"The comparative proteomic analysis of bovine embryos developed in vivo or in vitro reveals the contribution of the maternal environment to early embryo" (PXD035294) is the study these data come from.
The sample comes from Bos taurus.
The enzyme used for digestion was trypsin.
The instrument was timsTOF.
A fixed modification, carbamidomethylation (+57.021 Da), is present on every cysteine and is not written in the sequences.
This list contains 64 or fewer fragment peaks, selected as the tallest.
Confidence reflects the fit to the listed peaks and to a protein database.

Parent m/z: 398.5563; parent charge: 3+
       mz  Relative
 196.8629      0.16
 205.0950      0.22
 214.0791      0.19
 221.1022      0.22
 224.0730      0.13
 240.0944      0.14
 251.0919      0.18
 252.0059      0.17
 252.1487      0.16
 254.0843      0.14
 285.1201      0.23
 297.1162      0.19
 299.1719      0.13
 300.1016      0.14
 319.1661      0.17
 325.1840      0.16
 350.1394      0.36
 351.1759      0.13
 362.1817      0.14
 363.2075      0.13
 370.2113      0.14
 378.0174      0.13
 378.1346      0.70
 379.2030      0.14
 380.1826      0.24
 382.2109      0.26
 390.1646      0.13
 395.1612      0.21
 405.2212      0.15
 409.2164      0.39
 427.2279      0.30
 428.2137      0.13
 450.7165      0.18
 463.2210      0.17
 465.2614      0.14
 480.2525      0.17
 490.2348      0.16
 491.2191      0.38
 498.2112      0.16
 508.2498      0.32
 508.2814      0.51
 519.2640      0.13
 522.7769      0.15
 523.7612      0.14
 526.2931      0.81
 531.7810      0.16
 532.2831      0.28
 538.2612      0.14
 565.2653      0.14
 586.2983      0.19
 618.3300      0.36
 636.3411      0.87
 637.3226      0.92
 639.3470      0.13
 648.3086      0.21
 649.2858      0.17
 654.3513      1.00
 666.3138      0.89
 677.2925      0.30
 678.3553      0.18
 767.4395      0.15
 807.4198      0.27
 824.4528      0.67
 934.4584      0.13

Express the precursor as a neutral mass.
With 1.00728 as the proton mass, (m/z − 1.00728) × 3 = 1192.647 Da.

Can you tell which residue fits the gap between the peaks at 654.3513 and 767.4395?
The observed gap, 113.0882, agrees with the residue mass of leucine or isoleucine (L/I), 113.0841.

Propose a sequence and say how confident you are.
IQQGIQEHLK (confidence 99%)

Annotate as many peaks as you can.
ion	m/z
y5-17^2	319.17
b3	370.21
internal QEH	395.16
b4-18	409.22
b4	427.23
internal GIQE	428.21
internal IQEH	508.25
y4-18	508.28
y4	526.29
y9-18^2	531.78
y9-17^2	532.28
y5-18	636.34
y5-17	637.32
y5	654.35
y6	767.44
y7-17	807.42
y7	824.45
b8	934.46